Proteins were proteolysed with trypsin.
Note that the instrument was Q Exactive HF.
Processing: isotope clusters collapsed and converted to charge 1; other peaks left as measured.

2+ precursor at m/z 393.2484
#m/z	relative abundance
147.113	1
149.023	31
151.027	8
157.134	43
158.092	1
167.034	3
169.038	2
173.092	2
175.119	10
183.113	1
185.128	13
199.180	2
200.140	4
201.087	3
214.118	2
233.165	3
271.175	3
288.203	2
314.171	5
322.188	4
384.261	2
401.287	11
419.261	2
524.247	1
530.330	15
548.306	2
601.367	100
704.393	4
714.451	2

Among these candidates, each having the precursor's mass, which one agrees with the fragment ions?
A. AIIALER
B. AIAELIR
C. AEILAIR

B: AIAELIR. Matching the b and y ions to the spectrum gives 4 for A, 7 for B and 5 for C.

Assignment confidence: probable
Other candidates: ALAELLR, outside chance
Peak labels (first sequence):
| m/z | ion |
|---|---|
| 157.134 | a2 |
| 158.092 | y1-17 |
| 173.092 | internal AE-28 |
| 175.119 | y1 |
| 185.128 | b2 |
| 201.087 | internal AE |
| 271.175 | y2-17 |
| 288.203 | y2 |
| 314.171 | internal IAE |
| 384.261 | y3-17 |
| 401.287 | y3 |
| 530.330 | y4 |
| 601.367 | y5 |
| 714.451 | y6 |